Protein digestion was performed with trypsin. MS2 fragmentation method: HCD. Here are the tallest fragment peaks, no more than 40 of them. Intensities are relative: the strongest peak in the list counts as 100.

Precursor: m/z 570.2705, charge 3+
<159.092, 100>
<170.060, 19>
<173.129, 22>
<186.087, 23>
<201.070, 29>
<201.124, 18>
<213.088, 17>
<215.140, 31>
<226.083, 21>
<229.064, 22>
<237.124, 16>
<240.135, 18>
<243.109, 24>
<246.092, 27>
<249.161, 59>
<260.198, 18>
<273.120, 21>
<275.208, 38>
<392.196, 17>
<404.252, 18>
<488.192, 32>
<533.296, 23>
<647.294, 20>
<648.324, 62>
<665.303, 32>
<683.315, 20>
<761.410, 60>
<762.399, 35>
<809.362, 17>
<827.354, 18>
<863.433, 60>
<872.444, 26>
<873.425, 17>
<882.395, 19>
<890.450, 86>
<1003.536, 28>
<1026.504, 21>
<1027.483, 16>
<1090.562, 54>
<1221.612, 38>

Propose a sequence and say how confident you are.
MNNQMSIELDEEKK (0.99)

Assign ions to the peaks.
int. SI-CO (173.129), int. SI (201.124), b2-NH3 (229.064), int. NQ (243.109), b2 (246.092), y2 (275.208), y3 (404.252), b4 (488.192), y4 (533.296), y5 (648.324), y6 (761.410), y7-H2O (872.444), y7-NH3 (873.425), y7 (890.450), y8 (1003.536), y9 (1090.562), y10 (1221.612)